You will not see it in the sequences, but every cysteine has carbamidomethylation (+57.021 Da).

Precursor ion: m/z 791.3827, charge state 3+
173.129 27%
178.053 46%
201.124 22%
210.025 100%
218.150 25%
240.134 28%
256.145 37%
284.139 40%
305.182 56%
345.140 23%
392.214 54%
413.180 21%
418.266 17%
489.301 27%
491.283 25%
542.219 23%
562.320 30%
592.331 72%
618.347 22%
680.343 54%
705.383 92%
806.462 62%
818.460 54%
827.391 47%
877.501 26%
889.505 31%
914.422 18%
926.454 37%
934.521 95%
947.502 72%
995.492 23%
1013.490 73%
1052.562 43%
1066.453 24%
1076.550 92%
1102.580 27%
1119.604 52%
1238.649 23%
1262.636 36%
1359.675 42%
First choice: TPAKENGEVSPWEELSEALSAK - 90%
Precursor error: -11.8 ppm
Share of listed intensity explained: 50%
Backbone bonds with an ion: 13 of 21
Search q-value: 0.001
Source protein: Coilin (COIL, Q8RWK8)
Position in protein: 542-563
Species: Arabidopsis thaliana
Observed mass: 2371.126 Da
Peptide ends: one end was not made by the enzyme
Peak annotations:
201.124  y2-NH3
218.150  y2
256.145  PW-CO internal
284.139  PW internal
305.182  y3
413.180  PWE internal
418.266  y4
489.301  y5
618.347  y6
680.343  y12^2
705.383  y7
818.460  y8
827.391  b8
926.454  b9
947.502  y9
1013.490  b10
1076.550  y10
1262.636  y11
1359.675  y12

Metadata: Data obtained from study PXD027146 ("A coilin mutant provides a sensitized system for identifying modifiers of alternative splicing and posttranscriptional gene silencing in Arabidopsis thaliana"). The biological material was derived from Arabidopsis thaliana. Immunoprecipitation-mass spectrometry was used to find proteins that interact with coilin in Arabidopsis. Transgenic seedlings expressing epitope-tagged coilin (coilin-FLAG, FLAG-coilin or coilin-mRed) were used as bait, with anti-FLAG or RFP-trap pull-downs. Recorded for this sample: strain: Col-0; material: seedlings; time: 2 weeks old. The sample was digested using trypsin. Fragmentation by HCD; spectra measured on Q Exactive.